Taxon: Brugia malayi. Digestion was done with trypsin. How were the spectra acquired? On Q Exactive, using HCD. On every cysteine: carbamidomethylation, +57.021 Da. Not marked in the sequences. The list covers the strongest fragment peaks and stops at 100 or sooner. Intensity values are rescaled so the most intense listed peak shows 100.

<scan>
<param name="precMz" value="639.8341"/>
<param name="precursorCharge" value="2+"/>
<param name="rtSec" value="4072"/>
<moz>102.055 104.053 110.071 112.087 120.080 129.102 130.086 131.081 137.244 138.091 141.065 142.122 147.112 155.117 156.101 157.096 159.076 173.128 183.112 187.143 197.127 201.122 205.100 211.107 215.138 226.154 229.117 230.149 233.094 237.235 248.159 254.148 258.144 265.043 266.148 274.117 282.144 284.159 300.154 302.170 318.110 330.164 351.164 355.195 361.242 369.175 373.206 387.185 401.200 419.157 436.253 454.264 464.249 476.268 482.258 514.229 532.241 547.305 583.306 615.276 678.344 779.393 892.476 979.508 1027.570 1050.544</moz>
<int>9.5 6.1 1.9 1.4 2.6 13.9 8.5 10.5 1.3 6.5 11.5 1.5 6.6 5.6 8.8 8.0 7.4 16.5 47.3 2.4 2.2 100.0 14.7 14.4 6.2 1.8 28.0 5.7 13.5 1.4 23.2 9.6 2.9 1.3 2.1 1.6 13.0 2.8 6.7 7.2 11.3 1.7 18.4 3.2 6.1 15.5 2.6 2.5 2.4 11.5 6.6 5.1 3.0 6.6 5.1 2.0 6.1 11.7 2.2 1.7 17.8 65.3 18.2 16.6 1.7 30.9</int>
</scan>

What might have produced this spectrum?
EVASITMADITK
Est. probability: 99%

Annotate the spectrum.
a(2) (201.12), y(7) (779.39), y(10) (1050.54), b(2) (229.12), y(2) (248.16), y(8) (892.48), y(6) (678.34), y(9) (979.51), b(4)-H2O (369.18), int TM-CO (205.10), b(2)-H2O (211.11), y(1)-H2O (129.10), int TM (233.09), b(3)-H2O (282.14), y(5) (547.31), int AS-H2O (141.07), int TMAD (419.16), int MAD (318.11), int AS-CO (131.08), a(1) (102.06), y(1)-NH3 (130.09), int AS (159.08), int SIT (302.17), b(3) (300.15), y(1) (147.11), y(4) (476.27), int IT (215.14), y(3) (361.24), immonium M (104.05), y(2)-H2O (230.15), b(5)-H2O (482.26), int VAS (258.14), int SIT-H2O (284.16), int ASIT (373.21), b(4) (387.19), int ADIT (401.20), int IT-CO (187.14), int IT-H2O (197.13), b(6)-H2O (583.31), int DIT (330.16)

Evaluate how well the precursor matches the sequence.
Calculated m/z: 639.8341; error: 0.0 ppm.

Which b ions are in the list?
b2, b3 and b4.

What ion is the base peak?
That's a(2) at m/z 201.122, in other words the first 2 residues (EV), charge 1+, minus CO.